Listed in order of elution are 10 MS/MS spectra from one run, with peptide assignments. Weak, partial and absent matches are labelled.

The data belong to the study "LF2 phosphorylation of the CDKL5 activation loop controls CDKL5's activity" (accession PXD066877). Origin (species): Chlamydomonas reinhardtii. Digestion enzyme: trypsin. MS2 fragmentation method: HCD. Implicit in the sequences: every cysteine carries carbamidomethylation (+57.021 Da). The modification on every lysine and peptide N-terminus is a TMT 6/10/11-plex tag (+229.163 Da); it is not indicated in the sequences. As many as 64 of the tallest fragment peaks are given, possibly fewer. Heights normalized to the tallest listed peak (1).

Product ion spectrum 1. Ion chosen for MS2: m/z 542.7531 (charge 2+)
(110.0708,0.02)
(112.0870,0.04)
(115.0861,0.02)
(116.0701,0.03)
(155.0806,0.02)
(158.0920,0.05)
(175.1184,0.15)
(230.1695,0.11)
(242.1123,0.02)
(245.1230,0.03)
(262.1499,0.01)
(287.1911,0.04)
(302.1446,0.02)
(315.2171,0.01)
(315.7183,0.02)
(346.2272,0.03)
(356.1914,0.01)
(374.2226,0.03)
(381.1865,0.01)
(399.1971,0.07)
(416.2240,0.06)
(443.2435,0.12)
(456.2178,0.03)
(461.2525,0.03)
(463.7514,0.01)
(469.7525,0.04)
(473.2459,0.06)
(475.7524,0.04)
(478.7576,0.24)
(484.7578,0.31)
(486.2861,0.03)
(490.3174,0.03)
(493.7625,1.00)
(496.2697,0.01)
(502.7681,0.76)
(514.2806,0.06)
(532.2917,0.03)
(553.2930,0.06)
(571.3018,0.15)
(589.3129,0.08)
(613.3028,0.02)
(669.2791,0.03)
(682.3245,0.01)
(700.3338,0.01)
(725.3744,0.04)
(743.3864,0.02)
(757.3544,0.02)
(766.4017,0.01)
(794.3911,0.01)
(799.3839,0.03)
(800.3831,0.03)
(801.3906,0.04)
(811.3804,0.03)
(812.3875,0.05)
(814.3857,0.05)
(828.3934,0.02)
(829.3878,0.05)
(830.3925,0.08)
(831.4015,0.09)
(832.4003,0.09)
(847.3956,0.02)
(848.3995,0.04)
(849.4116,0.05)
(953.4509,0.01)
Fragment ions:
175.1184 → y1+
262.1499 → y2+
416.2240 → y4+
473.2459 → y5+
287.1911 → b1+
374.2226 → b2+
669.2791 → b5+
158.0920 → y1-NH3+
245.1230 → y2-NH3+
302.1446 → y3-NH3+
399.1971 → y4-NH3+
456.2178 → y5-NH3+
613.3028 → y7-H3PO4+
700.3338 → y8-H3PO4+
443.2435 → b3-H3PO4+
514.2806 → b4-H3PO4+
571.3018 → b5-H3PO4+
725.3744 → b7-H3PO4+
346.2272 → a2+
493.7625 → p-H3PO4++
155.0806 → internal GP
242.1123 → internal PGS
112.0870 → imm R-NH3
230.1695 → intact tag
Top candidate: GSS[+79.9663]AGPGSR
Confidence in the match: very strong, 98%

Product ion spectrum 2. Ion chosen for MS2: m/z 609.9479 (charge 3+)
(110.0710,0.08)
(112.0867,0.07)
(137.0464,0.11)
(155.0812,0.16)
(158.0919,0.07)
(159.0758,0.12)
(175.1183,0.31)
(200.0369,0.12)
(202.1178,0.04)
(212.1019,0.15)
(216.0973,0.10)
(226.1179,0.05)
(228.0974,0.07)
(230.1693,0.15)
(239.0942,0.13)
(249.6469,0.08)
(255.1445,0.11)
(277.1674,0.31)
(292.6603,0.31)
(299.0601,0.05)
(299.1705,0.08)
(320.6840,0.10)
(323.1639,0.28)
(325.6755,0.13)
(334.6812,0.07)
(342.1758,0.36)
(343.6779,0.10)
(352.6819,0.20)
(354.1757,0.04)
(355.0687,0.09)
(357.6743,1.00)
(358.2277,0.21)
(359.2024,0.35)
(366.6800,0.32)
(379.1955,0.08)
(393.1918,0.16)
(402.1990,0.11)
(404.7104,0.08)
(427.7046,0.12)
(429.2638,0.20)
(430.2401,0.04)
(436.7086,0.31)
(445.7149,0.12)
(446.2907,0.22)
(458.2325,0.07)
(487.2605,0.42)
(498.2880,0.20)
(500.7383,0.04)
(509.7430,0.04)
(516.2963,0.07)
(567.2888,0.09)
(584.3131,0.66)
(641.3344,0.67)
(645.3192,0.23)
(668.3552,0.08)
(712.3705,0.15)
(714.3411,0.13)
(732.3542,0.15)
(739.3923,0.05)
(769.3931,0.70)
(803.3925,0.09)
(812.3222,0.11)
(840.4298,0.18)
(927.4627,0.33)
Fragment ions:
175.1183 → y1+
359.2024 → y3+
430.2401 → y4+
487.2605 → y5+
584.3131 → y6+
292.6603 → y6++
641.3344 → y7+
712.3705 → y8+
769.3931 → y9+
840.4298 → y10+
927.4627 → y11+
358.2277 → b1+
429.2638 → b2+
158.0919 → y1-NH3+
342.1758 → y3-NH3+
567.2888 → y6-NH3+
498.2880 → b3-H3PO4+
645.3192 → b4-H3PO4+
732.3542 → b5-H3PO4+
812.3222 → b5-H2O+
803.3925 → b6-H3PO4+
155.0812 → internal GP
159.0758 → internal SA
212.1019 → internal GPG
216.0973 → internal SAG
226.1179 → internal AGP
112.0867 → imm R-NH3
230.1693 → intact tag
Top candidate: QAS[+79.9663]M[+15.9949]SASAGAGPGAPSR
Confidence in the match: strong, 90%
Next best: QASM[+15.9949]S[+79.9663]ASAGAGPGAPSR (very weak, 10%)

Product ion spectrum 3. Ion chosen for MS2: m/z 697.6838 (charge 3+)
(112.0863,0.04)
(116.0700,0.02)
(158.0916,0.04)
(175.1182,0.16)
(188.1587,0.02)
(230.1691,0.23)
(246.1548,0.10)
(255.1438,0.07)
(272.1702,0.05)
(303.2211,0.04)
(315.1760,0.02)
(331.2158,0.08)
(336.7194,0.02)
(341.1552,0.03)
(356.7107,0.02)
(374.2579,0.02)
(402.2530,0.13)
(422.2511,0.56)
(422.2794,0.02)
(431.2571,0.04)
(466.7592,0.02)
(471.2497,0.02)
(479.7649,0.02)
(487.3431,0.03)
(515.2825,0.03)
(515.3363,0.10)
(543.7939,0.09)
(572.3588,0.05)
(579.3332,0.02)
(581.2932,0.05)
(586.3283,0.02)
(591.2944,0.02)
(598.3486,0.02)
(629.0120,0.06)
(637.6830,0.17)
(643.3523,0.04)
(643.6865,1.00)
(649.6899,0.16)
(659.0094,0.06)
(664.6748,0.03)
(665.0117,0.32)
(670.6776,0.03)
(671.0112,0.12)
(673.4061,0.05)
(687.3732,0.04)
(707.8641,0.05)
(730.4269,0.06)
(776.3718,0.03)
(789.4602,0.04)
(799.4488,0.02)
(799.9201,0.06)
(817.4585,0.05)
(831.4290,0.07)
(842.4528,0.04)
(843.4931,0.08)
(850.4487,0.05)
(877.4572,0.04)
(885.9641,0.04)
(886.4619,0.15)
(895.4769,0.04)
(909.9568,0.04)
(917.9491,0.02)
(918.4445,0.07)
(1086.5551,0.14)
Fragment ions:
175.1182 → y1+
246.1548 → y2+
331.2158 → b1+
402.2530 → b2+
515.3363 → b3+
572.3588 → b4+
673.4061 → b5+
730.4269 → b6+
817.4585 → b7+
158.0916 → y1-NH3+
315.1760 → y3-H3PO4+
336.7194 → y4-H3PO4++
843.4931 → y6-H3PO4+
422.2511 → y6-H3PO4++
479.7649 → y7-H3PO4++
515.2825 → y8-H3PO4++
799.4488 → b7-H2O+
1086.5551 → b10-CH4SO+
831.4290 → b13-NH3++
303.2211 → a1+
374.2579 → a2+
487.3431 → a3+
789.4602 → a7+
112.0863 → imm R-NH3
230.1691 → intact tag
Top candidate: TALGTGSM[+15.9949]ADGNKS[+79.9663]AR
Confidence in the match: very strong, 99%

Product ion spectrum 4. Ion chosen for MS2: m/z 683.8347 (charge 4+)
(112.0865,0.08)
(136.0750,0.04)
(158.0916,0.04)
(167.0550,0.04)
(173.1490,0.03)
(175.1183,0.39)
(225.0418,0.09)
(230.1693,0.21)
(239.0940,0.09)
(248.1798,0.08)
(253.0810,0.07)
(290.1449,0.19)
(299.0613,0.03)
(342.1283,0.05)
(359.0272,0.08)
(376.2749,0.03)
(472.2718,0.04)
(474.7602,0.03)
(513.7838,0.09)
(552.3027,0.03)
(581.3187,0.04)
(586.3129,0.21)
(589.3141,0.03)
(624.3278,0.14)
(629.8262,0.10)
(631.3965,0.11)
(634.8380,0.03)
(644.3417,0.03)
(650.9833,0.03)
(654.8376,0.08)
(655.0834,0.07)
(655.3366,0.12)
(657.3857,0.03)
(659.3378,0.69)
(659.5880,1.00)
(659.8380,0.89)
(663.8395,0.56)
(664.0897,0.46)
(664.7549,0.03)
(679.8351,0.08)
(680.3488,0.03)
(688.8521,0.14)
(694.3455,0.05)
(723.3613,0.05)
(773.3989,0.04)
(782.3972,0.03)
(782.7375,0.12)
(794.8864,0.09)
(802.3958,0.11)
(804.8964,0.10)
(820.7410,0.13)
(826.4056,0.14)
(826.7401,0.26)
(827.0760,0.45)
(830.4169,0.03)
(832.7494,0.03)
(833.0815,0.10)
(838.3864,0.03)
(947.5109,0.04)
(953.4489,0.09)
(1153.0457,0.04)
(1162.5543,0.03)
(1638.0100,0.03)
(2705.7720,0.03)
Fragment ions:
175.1183 → y1+
290.1449 → y2+
947.5109 → y7+
552.3027 → y9++
624.3278 → y11++
688.8521 → y12++
472.2718 → b4+
586.3129 → b6+
513.7838 → b10++
158.0916 → y1-NH3+
723.3613 → y13-H3PO4++
804.8964 → y14-H3PO4++
629.8262 → b12-H3PO4++
694.3455 → b13-H3PO4++
794.8864 → b16-H3PO4++
659.3378 → p-H3PO4++++
112.0865 → imm R-NH3
136.0750 → imm Y
230.1693 → intact tag
659.5880 → p-H3PO4++++ 13C
659.8380 → p-H3PO4++++ 13C2
Top candidate: GGGAGGVQGRYS[+79.9663]ESGGVGGGKEDR
Confidence in the match: strong, 90%

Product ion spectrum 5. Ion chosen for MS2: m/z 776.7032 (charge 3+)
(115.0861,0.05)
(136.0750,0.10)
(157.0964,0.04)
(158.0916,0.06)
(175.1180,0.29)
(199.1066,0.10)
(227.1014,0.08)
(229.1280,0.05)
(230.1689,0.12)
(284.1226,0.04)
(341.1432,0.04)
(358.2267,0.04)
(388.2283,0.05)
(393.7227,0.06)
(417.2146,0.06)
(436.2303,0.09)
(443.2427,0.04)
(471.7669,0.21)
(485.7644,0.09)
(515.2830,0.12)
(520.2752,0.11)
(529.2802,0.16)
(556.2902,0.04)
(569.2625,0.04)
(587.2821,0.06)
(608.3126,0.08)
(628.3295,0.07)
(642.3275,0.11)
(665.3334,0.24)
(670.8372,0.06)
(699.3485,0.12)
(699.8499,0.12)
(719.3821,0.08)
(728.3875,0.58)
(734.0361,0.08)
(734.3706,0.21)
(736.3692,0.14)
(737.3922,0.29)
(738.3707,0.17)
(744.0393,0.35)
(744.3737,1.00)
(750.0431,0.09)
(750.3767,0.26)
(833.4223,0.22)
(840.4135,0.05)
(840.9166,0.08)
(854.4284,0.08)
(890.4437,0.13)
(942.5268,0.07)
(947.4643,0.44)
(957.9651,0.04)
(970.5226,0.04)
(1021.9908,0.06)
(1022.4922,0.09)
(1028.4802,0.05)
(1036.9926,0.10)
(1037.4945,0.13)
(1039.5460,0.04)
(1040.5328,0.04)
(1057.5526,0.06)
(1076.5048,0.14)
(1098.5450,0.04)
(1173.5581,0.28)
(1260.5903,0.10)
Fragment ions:
175.1180 → y1+
388.2283 → y4+
608.3126 → y6+
665.3334 → y7+
736.3692 → y8+
833.4223 → y9+
417.2146 → y9++
890.4437 → y10+
947.4643 → y11+
1076.5048 → y12+
1173.5581 → y13+
587.2821 → y13++
1260.5903 → y14+
158.0916 → y1-NH3+
229.1280 → y2-NH3+
443.2427 → b3-H2O+
436.2303 → b8-H3PO4++
970.5226 → b9-H3PO4+
485.7644 → b9-H3PO4++
1057.5526 → b10-H3PO4+
529.2802 → b10-H3PO4++
569.2625 → b10-H2O++
642.3275 → b12-H3PO4++
670.8372 → b13-H3PO4++
699.3485 → b14-H3PO4++
840.4135 → b18-H3PO4++
744.0393 → p-H3PO4+++
157.0964 → internal GV
199.1066 → internal PE-CO
227.1014 → internal PE
284.1226 → internal PEG
341.1432 → internal PEGG
136.0750 → imm Y
230.1689 → intact tag
699.8499 → b14-H3PO4++ 13C
840.9166 → b18-H3PO4++ 13C
Top candidate: GSSRGS[+79.9663]AGVSPEGGPAGGYAAAR
Confidence in the match: weak, 40%
Next best: GSS[+79.9663]RGSAGVSPEGGPAGGYAAAR (very weak, 35%); GS[+79.9663]SRGSAGVSPEGGPAGGYAAAR (very weak, 20%)

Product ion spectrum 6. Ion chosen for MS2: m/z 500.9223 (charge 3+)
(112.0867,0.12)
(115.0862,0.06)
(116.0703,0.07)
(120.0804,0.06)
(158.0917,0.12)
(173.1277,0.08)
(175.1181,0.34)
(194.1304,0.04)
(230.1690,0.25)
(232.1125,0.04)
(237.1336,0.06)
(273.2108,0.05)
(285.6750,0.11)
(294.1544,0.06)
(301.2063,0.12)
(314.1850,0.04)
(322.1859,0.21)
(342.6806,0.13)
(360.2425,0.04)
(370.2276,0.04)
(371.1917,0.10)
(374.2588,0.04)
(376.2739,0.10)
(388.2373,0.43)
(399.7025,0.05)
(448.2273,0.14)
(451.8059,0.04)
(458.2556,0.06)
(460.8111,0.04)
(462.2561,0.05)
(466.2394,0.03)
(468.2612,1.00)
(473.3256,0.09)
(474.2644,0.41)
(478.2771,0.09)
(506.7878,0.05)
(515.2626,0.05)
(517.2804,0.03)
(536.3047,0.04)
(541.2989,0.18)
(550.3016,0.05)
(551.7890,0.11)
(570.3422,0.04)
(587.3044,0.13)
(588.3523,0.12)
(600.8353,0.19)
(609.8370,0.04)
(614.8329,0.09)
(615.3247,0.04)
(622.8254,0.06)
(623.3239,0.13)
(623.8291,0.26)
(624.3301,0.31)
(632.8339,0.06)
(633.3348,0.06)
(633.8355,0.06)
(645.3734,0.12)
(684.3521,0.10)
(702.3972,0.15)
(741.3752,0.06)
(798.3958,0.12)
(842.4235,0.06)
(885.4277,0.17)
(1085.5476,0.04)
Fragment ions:
175.1181 → y1+
322.1859 → y2+
301.2063 → b1+
388.2373 → b2+
588.3523 → b4+
645.3734 → b5+
702.3972 → b6+
478.2771 → b8++
506.7878 → b9++
158.0917 → y1-NH3+
448.2273 → y4-H3PO4+
551.7890 → y11-H3PO4++
370.2276 → b2-H2O+
570.3422 → b4-H2O+
541.2989 → b10-H3PO4++
614.8329 → b11-H3PO4++
273.2108 → a1+
360.2425 → a2+
473.3256 → a3+
468.2612 → p-H3PO4+++
112.0867 → imm R-NH3
120.0804 → imm F
230.1690 → intact tag
Top candidate: ASISGGPRGS[+79.9663]FR
Confidence in the match: very strong, 99%

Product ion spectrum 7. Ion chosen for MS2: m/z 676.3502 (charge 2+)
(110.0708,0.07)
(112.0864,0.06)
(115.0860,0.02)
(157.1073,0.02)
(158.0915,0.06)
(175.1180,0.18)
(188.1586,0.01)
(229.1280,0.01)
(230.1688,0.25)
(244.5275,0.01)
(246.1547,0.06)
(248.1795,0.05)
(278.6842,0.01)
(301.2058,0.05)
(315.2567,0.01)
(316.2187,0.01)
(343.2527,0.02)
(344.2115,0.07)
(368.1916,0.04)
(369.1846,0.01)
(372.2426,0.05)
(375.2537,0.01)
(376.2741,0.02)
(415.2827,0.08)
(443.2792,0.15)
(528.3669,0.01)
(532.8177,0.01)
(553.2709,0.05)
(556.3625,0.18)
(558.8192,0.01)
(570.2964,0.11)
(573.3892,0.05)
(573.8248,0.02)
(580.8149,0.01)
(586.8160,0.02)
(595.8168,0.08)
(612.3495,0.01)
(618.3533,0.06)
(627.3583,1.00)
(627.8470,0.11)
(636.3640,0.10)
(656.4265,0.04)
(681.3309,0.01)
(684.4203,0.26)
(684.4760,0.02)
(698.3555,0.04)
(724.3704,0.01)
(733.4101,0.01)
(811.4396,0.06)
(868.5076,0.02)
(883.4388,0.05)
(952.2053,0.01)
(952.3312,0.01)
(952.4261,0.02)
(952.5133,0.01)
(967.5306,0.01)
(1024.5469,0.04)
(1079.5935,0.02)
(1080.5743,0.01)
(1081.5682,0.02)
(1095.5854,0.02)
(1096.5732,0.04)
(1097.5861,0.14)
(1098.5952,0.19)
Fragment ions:
175.1180 → y1+
246.1547 → y2+
344.2115 → b2+
443.2792 → b3+
556.3625 → b4+
684.4203 → b5+
157.1073 → y1-H2O+
158.0915 → y1-NH3+
229.1280 → y2-NH3+
570.2964 → y6-H3PO4+
698.3555 → y7-H3PO4+
811.4396 → y8-H3PO4+
967.5306 → y10-H3PO4+
1079.5935 → b10-H3PO4+
316.2187 → a2+
415.2827 → a3+
528.3669 → a4+
656.4265 → a5+
627.3583 → p-H3PO4++
112.0864 → imm R-NH3
230.1688 → intact tag
Top candidate: GGVLQPS[+79.9663]ASAR
Confidence in the match: weak, 55%
Next best: GGVLQPSAS[+79.9663]AR (weak, 45%)

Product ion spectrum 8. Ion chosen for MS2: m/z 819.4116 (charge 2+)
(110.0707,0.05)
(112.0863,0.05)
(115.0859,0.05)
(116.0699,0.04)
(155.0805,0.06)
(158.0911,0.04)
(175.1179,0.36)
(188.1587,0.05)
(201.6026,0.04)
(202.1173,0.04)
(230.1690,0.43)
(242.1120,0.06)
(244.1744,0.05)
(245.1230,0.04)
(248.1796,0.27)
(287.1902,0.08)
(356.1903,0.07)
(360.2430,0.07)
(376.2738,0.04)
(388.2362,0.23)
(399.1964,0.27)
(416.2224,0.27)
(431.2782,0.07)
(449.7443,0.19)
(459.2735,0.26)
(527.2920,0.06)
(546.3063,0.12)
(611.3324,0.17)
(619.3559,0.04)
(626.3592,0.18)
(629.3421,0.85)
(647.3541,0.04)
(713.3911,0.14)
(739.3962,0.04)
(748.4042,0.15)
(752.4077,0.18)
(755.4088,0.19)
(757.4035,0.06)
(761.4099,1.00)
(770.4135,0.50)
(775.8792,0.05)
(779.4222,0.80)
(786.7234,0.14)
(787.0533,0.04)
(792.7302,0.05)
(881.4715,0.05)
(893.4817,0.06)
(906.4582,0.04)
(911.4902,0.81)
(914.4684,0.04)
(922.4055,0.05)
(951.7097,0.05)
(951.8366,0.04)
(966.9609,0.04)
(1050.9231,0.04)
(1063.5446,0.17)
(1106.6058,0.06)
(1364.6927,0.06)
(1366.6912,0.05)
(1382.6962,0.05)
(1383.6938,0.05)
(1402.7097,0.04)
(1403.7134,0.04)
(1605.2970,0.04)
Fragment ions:
175.1179 → y1+
416.2224 → y4+
626.3592 → y6+
713.3911 → y7+
911.4902 → y9+
287.1902 → b1+
388.2362 → b2+
459.2735 → b3+
546.3063 → b4+
158.0911 → y1-NH3+
245.1230 → y2-NH3+
399.1964 → y4-NH3+
893.4817 → y9-H2O+
629.3421 → b5-H3PO4+
914.4684 → b8-H3PO4+
360.2430 → a2+
431.2782 → a3+
770.4135 → p-H3PO4++
155.0805 → internal PG
242.1120 → internal PGS
112.0863 → imm R-NH3
230.1690 → intact tag
Top candidate: GTAST[+79.9663]PTSPLPGSR
Confidence in the match: very strong, 98%

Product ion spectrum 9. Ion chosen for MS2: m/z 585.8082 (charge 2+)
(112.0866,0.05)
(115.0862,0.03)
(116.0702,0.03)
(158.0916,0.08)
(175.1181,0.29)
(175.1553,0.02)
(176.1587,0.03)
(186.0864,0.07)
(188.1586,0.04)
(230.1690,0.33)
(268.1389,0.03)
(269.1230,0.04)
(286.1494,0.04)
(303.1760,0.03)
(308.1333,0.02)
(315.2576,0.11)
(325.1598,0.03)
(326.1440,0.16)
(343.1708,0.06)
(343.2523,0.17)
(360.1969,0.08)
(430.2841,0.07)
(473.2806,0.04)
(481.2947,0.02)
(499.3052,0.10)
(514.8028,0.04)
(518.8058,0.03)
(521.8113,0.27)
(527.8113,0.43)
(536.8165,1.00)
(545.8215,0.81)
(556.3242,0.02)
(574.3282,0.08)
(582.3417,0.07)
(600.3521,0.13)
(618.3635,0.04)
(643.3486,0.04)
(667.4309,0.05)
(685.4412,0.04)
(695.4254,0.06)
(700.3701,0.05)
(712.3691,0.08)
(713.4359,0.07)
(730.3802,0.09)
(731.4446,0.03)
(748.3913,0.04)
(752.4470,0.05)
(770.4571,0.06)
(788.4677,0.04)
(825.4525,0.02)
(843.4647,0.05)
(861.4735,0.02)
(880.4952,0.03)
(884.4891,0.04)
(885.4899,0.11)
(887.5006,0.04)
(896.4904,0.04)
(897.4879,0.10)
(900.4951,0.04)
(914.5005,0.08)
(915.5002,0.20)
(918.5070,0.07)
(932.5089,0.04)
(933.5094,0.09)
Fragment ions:
175.1181 → y1+
303.1760 → y2+
360.1969 → y3+
473.2806 → y4+
574.3282 → y5+
343.2523 → b1+
430.2841 → b2+
158.0916 → y1-NH3+
286.1494 → y2-NH3+
343.1708 → y3-NH3+
643.3486 → y6-H3PO4+
730.3802 → y7-H3PO4+
499.3052 → b3-H3PO4+
600.3521 → b4-H3PO4+
713.4359 → b5-H3PO4+
770.4571 → b6-H3PO4+
315.2576 → a1+
536.8165 → p-H3PO4++
112.0866 → imm R-NH3
230.1690 → intact tag
Top candidate: LSS[+79.9663]TLGQR
Confidence in the match: strong, 95%

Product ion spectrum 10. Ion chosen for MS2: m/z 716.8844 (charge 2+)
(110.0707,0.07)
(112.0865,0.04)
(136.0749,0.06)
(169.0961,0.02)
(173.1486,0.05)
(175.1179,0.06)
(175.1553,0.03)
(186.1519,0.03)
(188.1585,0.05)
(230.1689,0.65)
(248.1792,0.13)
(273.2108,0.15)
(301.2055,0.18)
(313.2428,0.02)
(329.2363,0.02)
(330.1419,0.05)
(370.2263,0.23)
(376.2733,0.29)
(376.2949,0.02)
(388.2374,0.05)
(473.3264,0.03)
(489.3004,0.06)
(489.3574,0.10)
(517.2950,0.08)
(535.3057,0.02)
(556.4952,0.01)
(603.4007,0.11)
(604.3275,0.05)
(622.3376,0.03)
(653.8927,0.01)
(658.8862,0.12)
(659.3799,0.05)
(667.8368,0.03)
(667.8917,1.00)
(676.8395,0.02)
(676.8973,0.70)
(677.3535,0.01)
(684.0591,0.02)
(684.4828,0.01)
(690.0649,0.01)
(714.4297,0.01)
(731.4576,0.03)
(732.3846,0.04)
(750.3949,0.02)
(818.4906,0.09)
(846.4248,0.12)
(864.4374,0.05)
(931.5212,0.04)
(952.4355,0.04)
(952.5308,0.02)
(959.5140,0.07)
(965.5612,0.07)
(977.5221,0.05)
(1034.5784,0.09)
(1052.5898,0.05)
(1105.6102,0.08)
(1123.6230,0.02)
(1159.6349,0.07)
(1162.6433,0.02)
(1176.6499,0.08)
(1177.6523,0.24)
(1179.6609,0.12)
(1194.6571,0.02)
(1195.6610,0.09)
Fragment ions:
376.2733 → y1+
489.3574 → y2+
603.4007 → y3+
731.4576 → y4+
818.4906 → y5+
965.5612 → y6+
301.2055 → b1+
714.4297 → y4-NH3+
1034.5784 → y7-H3PO4+
370.2263 → b2-H3PO4+
517.2950 → b3-H3PO4+
604.3275 → b4-H3PO4+
732.3846 → b5-H3PO4+
846.4248 → b6-H3PO4+
959.5140 → b7-H3PO4+
273.2108 → a1+
667.8917 → p-H3PO4++
330.1419 → internal SQN
230.1689 → intact tag
Top candidate: AS[+79.9663]FSQNLK
Confidence in the match: moderate, 75%
Next best: ASFS[+79.9663]QNLK (very weak, 25%)